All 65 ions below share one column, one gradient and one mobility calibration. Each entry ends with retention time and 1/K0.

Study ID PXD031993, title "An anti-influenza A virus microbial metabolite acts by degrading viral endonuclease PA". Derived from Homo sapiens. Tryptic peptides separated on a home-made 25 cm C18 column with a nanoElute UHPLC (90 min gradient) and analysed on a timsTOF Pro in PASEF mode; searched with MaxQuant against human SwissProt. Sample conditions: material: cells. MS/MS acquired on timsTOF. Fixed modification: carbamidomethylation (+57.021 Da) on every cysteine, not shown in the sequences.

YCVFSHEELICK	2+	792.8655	38.0	1.073
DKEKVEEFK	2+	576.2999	7.7	0.904
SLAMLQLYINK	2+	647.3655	67.5	0.980
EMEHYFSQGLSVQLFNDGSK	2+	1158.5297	63.6	1.274
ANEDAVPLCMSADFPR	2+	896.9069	58.3	1.097
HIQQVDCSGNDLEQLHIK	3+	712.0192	32.4	0.940
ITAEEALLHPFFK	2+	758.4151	67.5	1.118
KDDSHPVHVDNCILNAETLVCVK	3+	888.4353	49.7	1.024
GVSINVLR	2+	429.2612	37.4	0.808
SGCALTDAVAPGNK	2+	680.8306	24.7	0.982
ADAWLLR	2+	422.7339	44.2	0.791
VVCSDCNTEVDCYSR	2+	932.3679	18.3	1.092
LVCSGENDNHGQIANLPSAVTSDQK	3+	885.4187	34.8	0.987
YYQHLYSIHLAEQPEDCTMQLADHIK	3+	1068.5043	52.4	1.179
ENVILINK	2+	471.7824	30.6	0.821
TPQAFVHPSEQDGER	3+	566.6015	16.7	0.830
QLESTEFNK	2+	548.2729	16.4	0.882
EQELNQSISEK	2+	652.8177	14.0	0.955
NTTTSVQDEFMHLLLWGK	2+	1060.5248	85.6	1.253
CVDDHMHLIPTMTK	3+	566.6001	37.1	0.863
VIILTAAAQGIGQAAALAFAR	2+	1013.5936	88.1	1.227
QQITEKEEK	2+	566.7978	6.6	0.926
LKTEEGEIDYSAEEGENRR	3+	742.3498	17.6	0.979
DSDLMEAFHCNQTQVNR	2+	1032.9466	41.7	1.184
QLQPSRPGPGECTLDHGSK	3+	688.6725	12.0	0.882
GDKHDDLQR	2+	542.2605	4.5	0.854
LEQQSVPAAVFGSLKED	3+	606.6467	60.7	0.933
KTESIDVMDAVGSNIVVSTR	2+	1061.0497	57.0	1.237
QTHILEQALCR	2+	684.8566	28.0	0.997
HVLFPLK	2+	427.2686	34.6	0.863
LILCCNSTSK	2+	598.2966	21.0	0.918
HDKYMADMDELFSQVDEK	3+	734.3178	58.6	0.907
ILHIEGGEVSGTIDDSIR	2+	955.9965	46.8	1.160
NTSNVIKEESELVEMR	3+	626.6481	44.6	0.905
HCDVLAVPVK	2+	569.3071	28.0	0.908
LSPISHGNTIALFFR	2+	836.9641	64.7	1.121
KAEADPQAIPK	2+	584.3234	9.7	0.965
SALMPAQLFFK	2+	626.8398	75.4	0.942
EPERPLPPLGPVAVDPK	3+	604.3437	47.2	0.907
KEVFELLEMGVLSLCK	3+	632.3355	83.6	0.855
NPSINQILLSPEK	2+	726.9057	54.2	1.018
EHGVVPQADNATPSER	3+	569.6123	12.8	0.827
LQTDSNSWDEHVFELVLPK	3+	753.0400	77.6	0.963
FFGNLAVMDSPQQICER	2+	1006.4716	64.3	1.186
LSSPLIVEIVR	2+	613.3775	67.7	0.928
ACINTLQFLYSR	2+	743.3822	63.7	1.039
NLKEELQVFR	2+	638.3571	41.5	0.976
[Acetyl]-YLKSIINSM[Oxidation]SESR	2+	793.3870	40.8	1.091
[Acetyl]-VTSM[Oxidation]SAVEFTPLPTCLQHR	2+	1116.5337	59.5	1.285
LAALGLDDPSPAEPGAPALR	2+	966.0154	57.3	1.183
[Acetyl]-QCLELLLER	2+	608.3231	84.2	0.940
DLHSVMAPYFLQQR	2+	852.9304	63.5	1.101
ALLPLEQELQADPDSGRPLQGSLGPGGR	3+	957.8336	65.3	1.010
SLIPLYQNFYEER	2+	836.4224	69.7	1.096
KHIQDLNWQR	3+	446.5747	15.4	0.764
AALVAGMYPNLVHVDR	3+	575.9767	54.5	0.898
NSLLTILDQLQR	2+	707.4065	81.8	1.004
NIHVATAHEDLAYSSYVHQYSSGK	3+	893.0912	33.7	1.108
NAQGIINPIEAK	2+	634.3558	36.5	0.933
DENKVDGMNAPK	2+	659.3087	9.9	0.955
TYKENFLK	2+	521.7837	17.9	0.896
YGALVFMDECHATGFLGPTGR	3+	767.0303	67.0	0.954
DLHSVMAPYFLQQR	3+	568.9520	63.4	0.855
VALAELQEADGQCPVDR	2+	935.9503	41.8	1.162
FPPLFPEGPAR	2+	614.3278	61.5	0.919